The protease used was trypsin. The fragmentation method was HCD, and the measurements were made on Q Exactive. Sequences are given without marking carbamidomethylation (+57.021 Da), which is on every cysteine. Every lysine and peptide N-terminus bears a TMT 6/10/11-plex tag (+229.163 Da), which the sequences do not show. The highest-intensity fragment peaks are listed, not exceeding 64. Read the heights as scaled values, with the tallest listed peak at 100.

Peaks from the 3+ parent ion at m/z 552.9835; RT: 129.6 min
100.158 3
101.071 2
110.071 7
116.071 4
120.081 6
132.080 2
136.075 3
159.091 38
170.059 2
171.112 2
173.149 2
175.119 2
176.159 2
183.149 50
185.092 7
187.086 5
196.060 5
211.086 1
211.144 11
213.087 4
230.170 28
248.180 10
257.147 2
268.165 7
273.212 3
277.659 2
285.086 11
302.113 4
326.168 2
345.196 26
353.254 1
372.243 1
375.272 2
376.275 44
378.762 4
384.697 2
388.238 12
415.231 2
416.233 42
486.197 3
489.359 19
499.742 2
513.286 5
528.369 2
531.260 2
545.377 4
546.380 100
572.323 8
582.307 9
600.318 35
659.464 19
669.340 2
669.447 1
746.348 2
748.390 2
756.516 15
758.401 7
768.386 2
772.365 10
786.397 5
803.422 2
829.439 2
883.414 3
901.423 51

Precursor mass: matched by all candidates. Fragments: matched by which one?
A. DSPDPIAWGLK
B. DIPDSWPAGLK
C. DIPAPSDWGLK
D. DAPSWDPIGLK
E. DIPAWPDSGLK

Answer: D (DAPSWDPIGLK).

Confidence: 99%
Assigned peaks: 159.091 = imm W | 171.112 = int. IG | 183.149 = int. PI-CO | 185.092 = int. PS | 211.144 = int. PI | 213.087 = int. DP | 230.170 = cleaved tag | 268.165 = int. PIG | 302.113 = int. WD | 326.168 = int. DPI | 345.196 = b1 | 376.275 = y1 | 378.762 = y5++ | 388.238 = a2 | 416.233 = b2 | 486.197 = int. PSWD | 489.359 = y2 | 513.286 = b3 | 528.369 = y3-H2O | 546.380 = y3 | 572.323 = a4 | 582.307 = b4-H2O | 600.318 = b4 | 659.464 = y4 | 756.516 = y5 | 758.401 = a5 | 768.386 = b5-H2O | 786.397 = b5 | 883.414 = b6-H2O | 901.423 = b6